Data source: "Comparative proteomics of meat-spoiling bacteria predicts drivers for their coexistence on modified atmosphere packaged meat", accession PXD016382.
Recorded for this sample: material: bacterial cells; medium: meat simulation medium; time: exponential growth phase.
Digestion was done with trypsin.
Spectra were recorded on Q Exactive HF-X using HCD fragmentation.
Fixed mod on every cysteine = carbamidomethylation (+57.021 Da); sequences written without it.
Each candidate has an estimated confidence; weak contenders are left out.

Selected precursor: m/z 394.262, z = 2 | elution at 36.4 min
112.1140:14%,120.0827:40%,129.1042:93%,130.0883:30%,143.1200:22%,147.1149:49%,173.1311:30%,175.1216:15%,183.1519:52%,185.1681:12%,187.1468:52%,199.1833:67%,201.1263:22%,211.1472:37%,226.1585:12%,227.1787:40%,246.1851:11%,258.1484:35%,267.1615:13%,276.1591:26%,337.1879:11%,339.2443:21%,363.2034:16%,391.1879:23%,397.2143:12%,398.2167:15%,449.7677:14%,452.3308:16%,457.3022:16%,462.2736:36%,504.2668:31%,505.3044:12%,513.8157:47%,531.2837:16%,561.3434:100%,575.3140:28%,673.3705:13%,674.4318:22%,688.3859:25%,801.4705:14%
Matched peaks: 561.34 -> y(5), 199.18 -> a(2), 227.18 -> b(2), 462.27 -> y(4), 674.43 -> y(6), 363.20 -> y(3), 175.12 -> y(1)
Best candidate: ILVVTSR
How sure: 95%
Elemental formula: C35H66N10O10
Calculated monoisotopic mass: 786.4963 Da
Matched intensity: 26%
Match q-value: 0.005
Observed mass: 786.509 Da